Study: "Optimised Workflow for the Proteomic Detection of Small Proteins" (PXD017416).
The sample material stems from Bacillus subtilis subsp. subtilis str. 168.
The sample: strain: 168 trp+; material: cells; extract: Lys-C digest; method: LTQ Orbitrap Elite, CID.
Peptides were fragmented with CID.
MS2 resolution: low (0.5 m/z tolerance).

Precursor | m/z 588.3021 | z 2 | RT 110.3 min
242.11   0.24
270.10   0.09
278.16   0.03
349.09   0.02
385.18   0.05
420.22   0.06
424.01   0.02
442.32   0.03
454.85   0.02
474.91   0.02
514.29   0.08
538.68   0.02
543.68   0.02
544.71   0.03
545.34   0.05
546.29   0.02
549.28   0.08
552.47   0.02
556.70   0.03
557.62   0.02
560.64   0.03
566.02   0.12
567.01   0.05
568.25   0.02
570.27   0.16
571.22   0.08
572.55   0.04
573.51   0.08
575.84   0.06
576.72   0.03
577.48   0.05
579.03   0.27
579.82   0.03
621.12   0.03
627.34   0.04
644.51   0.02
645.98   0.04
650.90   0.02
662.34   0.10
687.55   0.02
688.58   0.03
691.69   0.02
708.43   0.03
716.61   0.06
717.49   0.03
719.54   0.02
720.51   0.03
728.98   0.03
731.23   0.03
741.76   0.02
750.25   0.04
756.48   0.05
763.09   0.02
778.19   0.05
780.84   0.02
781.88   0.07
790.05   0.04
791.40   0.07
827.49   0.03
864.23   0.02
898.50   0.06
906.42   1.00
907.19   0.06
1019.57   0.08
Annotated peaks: 278.16 is y2 +MK, 420.22 is y4 +AA, 549.28 is y5 +E, 662.34 is y6 +I, 791.40 is y7 +E, 906.42 is y8 +D, 1019.57 is y9 +I, 270.10 is b2 +(cam)-VI, 385.18 is b3 +D, 514.29 is b4 +E, 627.34 is b5 +I, 756.48 is b6 +E, 827.49 is b7 +A, 898.50 is b8 +A, 242.11 is a2, 579.03 is precursor-H2O^2
Best match: (cam)-VIDEIEAAMK [likely]
Measured neutral mass: 1174.590 Da